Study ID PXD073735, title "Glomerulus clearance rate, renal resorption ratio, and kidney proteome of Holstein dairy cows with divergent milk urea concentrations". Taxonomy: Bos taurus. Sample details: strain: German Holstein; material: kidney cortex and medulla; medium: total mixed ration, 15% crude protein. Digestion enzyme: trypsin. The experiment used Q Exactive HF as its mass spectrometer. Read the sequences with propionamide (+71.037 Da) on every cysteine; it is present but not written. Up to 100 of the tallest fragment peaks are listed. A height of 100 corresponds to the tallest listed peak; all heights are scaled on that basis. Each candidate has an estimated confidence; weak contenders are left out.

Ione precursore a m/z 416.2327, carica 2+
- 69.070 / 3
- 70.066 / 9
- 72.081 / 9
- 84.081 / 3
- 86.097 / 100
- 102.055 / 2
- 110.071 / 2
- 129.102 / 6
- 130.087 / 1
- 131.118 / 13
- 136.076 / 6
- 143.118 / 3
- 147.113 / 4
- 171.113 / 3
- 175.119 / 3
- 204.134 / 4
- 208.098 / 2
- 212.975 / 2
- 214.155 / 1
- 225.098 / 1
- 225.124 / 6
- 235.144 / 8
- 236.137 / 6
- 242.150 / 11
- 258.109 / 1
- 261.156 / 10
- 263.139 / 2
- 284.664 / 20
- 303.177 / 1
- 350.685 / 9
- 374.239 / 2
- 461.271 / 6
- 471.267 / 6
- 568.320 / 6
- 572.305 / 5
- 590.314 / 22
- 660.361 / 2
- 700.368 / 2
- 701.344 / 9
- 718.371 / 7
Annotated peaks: imm K-NH3 at 84.081, imm L/I at 86.097, imm E at 102.055, y(1)-H2O at 129.102, y(1)-NH3 at 130.087, internal LG-CO at 143.118, y(1) at 147.113, internal LG at 171.113, y(2) at 204.134, a(2) at 214.155, b(2)-NH3 at 225.124, b(2) at 242.150, internal QE at 258.109, y(3) at 261.156, y(7)-H2O 2+ at 350.685, y(4) at 374.239, y(5) at 461.271, y(6)-H2O at 572.305, y(6) at 590.314, y(7)-H2O at 700.368, y(7)-NH3 at 701.344, y(7) at 718.371
Suggested sequence: IQESLGGK (secure)
PTMs: none | Explained intensity: 68% | Backbone bonds with an ion: 7 of 7